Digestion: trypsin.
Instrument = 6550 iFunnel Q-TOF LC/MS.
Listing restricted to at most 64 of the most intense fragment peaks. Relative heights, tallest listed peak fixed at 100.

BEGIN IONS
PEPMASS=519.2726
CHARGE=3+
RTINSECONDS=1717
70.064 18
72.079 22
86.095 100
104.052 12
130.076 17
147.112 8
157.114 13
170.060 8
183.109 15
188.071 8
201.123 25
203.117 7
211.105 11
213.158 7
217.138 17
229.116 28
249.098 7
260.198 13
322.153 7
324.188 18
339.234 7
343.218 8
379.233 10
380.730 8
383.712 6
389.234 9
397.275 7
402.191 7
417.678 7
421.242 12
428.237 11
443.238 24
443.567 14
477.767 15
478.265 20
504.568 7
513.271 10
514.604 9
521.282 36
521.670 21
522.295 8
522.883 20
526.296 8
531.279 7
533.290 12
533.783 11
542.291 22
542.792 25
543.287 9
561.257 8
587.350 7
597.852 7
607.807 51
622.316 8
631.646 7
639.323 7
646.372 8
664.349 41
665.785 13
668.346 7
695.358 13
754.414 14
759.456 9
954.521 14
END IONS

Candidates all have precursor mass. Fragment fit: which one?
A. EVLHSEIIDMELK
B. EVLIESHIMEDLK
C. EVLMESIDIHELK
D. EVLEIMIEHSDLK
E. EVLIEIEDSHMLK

Choice C, EVLMESIDIHELK. The number of matched b and y ions is 6 for A, 5 for B, 11 for C, 6 for D and 5 for E.

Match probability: 0.90
Ion assignments: 86.095 is immonium L/I, 607.807 is y10++, 664.349 is y11++, 229.116 is b2+, 201.123 is a2+, 542.792 is y9++ iso1, 443.238 is y11+++, 542.291 is y9++, 72.079 is immonium V, 324.188 is b3-H2O+, 477.767 is y8++, 754.414 is y6+, 954.521 is y8+, 260.198 is y2+, 104.052 is immonium M, 533.290 is y9-H2O++, 211.105 is b2-H2O+, 533.783 is y9-NH3++, 513.271 is prec-H2O+++, 389.234 is y3+, 147.112 is y1+, 526.296 is y4+, 213.158 is int(VL)